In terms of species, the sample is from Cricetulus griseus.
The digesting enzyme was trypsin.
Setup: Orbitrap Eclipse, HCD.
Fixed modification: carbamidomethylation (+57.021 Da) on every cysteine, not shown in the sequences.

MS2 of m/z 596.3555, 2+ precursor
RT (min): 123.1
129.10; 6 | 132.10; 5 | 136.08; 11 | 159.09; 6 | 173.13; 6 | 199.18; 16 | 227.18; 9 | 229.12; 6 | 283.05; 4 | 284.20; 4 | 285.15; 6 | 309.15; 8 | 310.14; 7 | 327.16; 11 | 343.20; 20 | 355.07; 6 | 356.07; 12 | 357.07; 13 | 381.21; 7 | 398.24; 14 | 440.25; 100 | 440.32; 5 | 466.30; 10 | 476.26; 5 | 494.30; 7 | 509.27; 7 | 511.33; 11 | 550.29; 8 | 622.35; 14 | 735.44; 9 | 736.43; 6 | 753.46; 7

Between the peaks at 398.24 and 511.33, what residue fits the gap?
gap=113.09; residue=leucine or isoleucine (L/I); residue mass=113.08

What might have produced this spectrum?
1. ILGNLLQPPNL	0.99

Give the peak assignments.
132.10: y1 | 199.18: a2 | 227.18: b2 | 229.12: y2-NH3 | 284.20: b3 | 285.15: int. LGN | 309.15: int. PPN | 343.20: y3 | 381.21: b4-NH3 | 398.24: b4 | 440.25: y4 | 494.30: b5-NH3 | 511.33: b5 | 735.44: b7-NH3

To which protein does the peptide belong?
Bifunctional coenzyme A synthase (Coasy, G3HLX5), residues 339 to 349.

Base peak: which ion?
m/z 440.25 is identified as y4, representing the last 4 residues (PPNL), charge 1+.

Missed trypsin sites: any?
Missed cleavages: none.